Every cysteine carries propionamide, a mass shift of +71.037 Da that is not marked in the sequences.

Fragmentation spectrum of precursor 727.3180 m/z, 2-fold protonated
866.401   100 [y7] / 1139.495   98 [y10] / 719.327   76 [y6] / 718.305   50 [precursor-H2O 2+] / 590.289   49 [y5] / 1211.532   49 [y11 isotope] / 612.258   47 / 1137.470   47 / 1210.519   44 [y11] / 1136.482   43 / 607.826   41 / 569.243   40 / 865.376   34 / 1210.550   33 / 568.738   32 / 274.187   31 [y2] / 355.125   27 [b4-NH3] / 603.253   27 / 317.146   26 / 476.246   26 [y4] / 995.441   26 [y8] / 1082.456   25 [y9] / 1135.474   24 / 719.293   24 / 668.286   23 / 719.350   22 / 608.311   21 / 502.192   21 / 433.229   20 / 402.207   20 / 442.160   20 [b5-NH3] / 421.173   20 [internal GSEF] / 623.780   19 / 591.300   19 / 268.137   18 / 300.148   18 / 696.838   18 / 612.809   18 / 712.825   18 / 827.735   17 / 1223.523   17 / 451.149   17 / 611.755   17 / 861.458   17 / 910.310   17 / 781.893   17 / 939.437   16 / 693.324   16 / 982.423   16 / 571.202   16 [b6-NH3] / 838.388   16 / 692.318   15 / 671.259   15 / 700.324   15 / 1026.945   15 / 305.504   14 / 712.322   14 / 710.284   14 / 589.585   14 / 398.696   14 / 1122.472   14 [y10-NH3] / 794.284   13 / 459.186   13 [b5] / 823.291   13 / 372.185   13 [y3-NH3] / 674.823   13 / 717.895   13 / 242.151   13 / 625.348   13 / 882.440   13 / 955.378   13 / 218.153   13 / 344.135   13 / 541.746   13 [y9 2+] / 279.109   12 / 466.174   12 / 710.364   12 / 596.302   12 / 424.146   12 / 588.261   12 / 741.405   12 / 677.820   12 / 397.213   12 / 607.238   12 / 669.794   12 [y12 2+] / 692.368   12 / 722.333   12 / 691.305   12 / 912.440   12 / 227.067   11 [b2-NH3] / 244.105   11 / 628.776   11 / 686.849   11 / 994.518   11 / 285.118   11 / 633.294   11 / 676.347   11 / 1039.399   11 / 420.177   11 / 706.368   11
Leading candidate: DQAGSEFENSDVR
P(correct): 99%
Mods: none; Formula: C58H88N18O26; Precursor error: +6.7 ppm; Intensity explained: 34%; Cleavages seen: 10 of 12; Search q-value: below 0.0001; Organism: Homo sapiens

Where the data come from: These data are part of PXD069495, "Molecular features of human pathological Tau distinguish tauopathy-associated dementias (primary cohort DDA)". The sample was prepared from Homo sapiens. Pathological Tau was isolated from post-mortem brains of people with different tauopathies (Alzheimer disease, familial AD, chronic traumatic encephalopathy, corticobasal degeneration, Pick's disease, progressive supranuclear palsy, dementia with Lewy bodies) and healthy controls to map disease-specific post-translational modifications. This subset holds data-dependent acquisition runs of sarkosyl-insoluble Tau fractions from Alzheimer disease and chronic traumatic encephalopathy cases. Enzymatic digestion was performed using trypsin. Tandem mass spectra were obtained on timsTOF Pro.